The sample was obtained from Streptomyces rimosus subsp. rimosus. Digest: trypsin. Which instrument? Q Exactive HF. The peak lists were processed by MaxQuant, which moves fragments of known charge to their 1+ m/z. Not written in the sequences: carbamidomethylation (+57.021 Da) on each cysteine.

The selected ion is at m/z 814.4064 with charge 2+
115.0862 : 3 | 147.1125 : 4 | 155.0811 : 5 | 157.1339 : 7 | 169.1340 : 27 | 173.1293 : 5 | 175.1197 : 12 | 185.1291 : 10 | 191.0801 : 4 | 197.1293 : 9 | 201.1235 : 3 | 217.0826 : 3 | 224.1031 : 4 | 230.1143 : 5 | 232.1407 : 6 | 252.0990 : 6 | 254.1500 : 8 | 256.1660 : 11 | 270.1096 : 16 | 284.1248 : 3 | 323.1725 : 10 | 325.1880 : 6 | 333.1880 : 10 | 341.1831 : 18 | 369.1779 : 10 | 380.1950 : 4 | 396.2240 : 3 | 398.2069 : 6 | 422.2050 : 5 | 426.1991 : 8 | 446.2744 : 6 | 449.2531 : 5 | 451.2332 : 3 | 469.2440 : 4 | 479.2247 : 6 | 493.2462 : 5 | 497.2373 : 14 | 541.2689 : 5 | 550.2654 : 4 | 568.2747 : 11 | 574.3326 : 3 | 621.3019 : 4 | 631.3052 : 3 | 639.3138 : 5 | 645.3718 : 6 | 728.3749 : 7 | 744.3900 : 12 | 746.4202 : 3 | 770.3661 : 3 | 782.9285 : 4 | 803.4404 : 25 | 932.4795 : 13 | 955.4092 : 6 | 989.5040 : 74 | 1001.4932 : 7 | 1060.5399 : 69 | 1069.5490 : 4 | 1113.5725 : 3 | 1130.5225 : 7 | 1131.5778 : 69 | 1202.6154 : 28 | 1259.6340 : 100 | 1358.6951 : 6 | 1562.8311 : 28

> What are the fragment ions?
y1 +R	175.1197
y2 +G	232.1407
y3 +T	333.1880
y4 +I	446.2744
y5 +Q	574.3326
y6 +A	645.3718
y7 +T	746.4202
y8 +G	803.4404
y9 +E	932.4795
y10 +G	989.5040
y11 +A	1060.5399
y12 +A	1131.5778
y13 +A	1202.6154
y14 +G	1259.6340
y15 +V	1358.6951
b3 +N(+0.98)GP	270.1096
b4 +V	369.1779
b5 +G	426.1991
b6 +A	497.2373
b7 +A	568.2747
b8 +A	639.3138
y12-H2O	1113.5725
b3-H2O	252.0990
b6-H2O	479.2247
b7-H2O	550.2654
b8-H2O	621.3019
a4	341.1831
a5	398.2069
a6	469.2440
GP internal	155.0811
PV-CO internal	169.1340
PV internal	197.1293
GTA internal	230.1143
GPV internal	254.1500
PVGA internal	325.1880
PVGAA internal	396.2240

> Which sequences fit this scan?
{"N(+0.98)GPVGAAAGEGTAQITGR": 0.99}

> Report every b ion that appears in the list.
b3, b4, b5, b6, b7 and b8.

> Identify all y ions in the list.
y1, y2, y3, y4, y5, y6, y7, y8, y9, y10, y11, y12, y13, y14 and y15.

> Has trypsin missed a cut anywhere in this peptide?
Zero.